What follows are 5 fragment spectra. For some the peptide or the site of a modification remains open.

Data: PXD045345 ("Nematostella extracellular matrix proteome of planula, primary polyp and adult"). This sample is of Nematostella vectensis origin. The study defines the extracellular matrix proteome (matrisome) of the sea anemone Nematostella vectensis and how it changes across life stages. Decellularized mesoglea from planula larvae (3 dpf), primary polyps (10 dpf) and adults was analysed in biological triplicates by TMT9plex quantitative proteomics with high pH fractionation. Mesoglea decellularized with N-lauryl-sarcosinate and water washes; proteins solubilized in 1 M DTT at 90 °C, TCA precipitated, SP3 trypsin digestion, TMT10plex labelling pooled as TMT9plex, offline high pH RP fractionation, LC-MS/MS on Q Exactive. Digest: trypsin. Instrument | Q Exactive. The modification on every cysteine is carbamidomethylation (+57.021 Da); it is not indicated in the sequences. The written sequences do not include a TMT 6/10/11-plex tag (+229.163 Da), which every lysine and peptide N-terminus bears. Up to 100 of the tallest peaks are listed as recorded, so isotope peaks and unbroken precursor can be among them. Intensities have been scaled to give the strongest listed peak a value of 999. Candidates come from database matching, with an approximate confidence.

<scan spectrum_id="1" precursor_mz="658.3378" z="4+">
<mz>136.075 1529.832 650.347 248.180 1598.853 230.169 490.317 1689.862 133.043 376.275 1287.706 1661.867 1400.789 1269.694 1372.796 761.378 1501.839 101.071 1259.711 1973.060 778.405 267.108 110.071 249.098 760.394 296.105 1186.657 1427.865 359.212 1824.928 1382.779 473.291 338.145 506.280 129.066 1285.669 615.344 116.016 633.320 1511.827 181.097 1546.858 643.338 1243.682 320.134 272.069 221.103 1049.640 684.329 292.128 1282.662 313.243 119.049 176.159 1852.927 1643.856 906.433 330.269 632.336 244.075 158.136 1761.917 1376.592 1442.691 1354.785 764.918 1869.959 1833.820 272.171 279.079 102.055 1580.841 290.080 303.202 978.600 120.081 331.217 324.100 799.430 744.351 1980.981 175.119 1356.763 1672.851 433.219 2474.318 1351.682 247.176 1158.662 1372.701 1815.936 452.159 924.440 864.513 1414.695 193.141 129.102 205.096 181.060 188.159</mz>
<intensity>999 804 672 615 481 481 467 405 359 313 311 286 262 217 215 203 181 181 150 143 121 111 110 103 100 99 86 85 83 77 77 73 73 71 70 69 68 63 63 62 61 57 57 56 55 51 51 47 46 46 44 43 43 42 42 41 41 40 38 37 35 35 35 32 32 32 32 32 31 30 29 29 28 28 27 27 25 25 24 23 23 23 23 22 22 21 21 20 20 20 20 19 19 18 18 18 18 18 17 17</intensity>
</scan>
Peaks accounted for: none made
Suggested sequence: no confident match

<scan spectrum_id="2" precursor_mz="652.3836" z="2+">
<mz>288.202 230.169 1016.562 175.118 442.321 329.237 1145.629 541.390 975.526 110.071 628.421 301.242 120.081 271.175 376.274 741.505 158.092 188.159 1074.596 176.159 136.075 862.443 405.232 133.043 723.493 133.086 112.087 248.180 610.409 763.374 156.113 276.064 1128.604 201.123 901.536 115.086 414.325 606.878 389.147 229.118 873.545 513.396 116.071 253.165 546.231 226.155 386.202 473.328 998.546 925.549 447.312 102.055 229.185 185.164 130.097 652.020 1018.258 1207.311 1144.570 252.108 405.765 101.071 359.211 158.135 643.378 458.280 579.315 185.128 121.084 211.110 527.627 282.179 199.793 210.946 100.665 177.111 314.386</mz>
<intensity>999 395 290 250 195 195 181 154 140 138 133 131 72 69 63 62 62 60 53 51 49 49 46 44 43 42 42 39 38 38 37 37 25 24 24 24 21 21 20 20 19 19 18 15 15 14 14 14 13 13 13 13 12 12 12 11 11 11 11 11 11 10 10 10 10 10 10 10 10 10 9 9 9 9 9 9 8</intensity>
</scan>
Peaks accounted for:
y1: 175.118
y2: 288.202
y6: 763.374
y7: 862.443
y8: 975.526
b1: 329.237
b2: 442.321
b3: 541.390
b4: 628.421
b5: 741.505
b6: 901.536
b7: 1016.562
y1-NH3: 158.092
y2-NH3: 271.175
y3-NH3: 386.202
y4-NH3: 546.231
b4-H2O: 610.409
b5-H2O: 723.493
b7-H2O: 998.546
a1: 301.242
a2: 414.325
a3: 513.396
a6: 873.545
precursor-H2O++: 643.378
SL internal: 201.123
DL internal: 229.118
CD internal: 276.064
LCD internal: 389.147
Imm-R-NH3: 112.087
Imm-C(cam): 133.043
tag ion: 230.169
Suggested sequence: VLVSLCDLR - confident, 99%

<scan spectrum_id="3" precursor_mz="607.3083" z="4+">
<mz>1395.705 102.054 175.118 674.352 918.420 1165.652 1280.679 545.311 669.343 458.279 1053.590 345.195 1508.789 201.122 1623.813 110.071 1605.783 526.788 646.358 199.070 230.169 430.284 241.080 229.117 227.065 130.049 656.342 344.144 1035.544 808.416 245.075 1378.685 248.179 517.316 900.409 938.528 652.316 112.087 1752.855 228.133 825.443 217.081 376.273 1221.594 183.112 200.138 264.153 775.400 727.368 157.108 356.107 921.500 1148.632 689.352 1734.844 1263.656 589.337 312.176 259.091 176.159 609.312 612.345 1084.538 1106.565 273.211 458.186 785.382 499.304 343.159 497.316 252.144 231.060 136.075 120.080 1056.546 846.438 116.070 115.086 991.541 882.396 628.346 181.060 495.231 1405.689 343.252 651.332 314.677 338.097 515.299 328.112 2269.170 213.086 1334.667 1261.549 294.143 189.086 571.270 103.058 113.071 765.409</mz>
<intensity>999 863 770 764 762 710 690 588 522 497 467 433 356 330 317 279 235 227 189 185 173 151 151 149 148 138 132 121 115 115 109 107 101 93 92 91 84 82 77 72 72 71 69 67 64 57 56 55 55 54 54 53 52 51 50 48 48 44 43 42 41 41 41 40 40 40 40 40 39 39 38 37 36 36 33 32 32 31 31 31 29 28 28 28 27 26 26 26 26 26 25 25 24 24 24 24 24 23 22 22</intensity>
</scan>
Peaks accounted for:
y1: 175.118
y2: 312.176
y5: 669.343
y6: 825.443
y7: 938.528
y8++: 526.788
y9: 1165.652
y10: 1280.679
y11: 1395.705
y12: 1508.789
y13: 1623.813
y14: 1752.855
b1: 345.195
b2: 458.279
b3: 545.311
b4: 674.352
b6: 918.420
b9: 1261.549
y1-H2O: 157.108
y5-NH3: 652.316
y6-NH3: 808.416
y7-NH3: 921.500
y8-NH3: 1035.544
y9-NH3: 1148.632
y10-NH3: 1263.656
y11-NH3: 1378.685
y11-H2O++: 689.352
y14-H2O: 1734.844
b4-H2O: 656.342
b5-H2O: 785.382
b6-H2O: 900.409
a2: 430.284
a3: 517.316
a4: 646.358
LS-H2O internal: 183.112
SE-CO internal: 189.086
SE-H2O internal: 199.070
LN-CO internal: 200.138
LS internal: 201.122
SE internal: 217.081
ED-H2O internal: 227.065
LN internal: 228.133
DL internal: 229.117
DD internal: 231.060
EE-H2O internal: 241.080
ED internal: 245.075
EE internal: 259.091
DLN internal: 343.159
DLD internal: 344.144
DDLN internal: 458.186
PPYH internal: 495.231
LNIR internal: 497.316
Imm-E: 102.054
Imm-H: 110.071
Imm-R-NH3: 112.087
Imm-Y: 136.075
tag ion: 230.169
Imm-E isotope: 103.058
Suggested sequence: DLSEEDLDDLNIRPPYHR - confident, 99%

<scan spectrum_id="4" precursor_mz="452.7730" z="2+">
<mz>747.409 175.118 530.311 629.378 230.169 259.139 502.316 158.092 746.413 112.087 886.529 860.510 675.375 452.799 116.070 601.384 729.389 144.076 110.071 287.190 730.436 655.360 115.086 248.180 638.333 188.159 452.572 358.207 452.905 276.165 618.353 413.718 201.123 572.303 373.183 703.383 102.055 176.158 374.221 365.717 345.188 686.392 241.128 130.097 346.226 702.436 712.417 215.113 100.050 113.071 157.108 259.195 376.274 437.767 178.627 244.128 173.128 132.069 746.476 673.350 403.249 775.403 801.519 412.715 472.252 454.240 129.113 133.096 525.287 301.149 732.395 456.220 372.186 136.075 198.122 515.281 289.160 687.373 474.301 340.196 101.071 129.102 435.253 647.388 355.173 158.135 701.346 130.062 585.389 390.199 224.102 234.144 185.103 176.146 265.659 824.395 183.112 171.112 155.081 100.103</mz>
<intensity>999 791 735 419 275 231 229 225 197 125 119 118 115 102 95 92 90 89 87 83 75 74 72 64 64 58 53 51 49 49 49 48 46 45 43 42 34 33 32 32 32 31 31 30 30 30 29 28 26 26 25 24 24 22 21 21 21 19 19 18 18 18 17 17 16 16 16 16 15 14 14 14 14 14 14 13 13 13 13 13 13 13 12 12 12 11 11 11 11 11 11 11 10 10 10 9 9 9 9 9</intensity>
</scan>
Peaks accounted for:
y1: 175.118
y2: 276.165
y4: 474.301
y6: 618.353
b1: 287.190
b2: 374.221
b4: 530.311
b5: 629.378
y1-H2O: 157.108
y1-NH3: 158.092
y2-NH3: 259.139
y3-NH3: 358.207
b6-H2O: 712.417
a1: 259.195
a2: 346.226
a3: 403.249
a4: 502.316
a5: 601.384
VT-CO internal: 173.128
VT-H2O internal: 183.112
VT internal: 201.123
SGV internal: 244.128
Imm-R-NH3: 112.087
Imm-R: 129.113
tag ion: 230.169
Suggested sequence: GSGVVTR - likely, 80%

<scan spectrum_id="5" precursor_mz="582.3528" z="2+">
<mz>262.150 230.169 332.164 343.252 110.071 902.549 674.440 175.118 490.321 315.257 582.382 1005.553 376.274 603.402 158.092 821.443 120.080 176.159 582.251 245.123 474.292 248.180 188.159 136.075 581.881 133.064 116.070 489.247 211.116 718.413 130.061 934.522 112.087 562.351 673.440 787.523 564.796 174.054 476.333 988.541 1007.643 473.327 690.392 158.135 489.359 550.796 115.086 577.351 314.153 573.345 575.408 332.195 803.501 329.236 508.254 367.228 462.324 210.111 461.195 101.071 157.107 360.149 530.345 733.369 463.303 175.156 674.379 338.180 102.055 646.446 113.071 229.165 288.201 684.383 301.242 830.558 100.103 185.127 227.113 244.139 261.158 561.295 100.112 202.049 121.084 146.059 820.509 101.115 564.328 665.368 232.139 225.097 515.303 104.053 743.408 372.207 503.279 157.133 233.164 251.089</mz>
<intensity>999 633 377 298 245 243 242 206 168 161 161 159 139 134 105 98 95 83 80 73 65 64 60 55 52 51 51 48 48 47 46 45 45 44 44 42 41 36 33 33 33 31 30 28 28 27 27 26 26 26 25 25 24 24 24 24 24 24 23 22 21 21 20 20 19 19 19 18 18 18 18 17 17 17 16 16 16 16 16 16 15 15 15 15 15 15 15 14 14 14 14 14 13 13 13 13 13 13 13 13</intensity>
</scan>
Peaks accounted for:
y1: 175.118
y2: 262.150
y5: 561.295
y6: 674.379
y7: 821.443
b1: 343.252
b2: 490.321
b3: 603.402
b4: 674.440
b5: 787.523
b6: 902.549
y1-H2O: 157.107
y1-NH3: 158.092
y2-H2O: 244.139
y2-NH3: 245.123
y3-NH3: 360.149
a1: 315.257
a2: 462.324
a3: 575.408
a4: 646.446
precursor-H2O++: 573.345
LA-CO internal: 157.133
LA internal: 185.127
FL-CO internal: 233.164
FL internal: 261.158
FLA internal: 332.195
Imm-R-NH3: 112.087
Imm-F: 120.080
tag ion: 230.169
Imm-F isotope: 121.084
Suggested sequence: IFLAIDSR - probable, 95%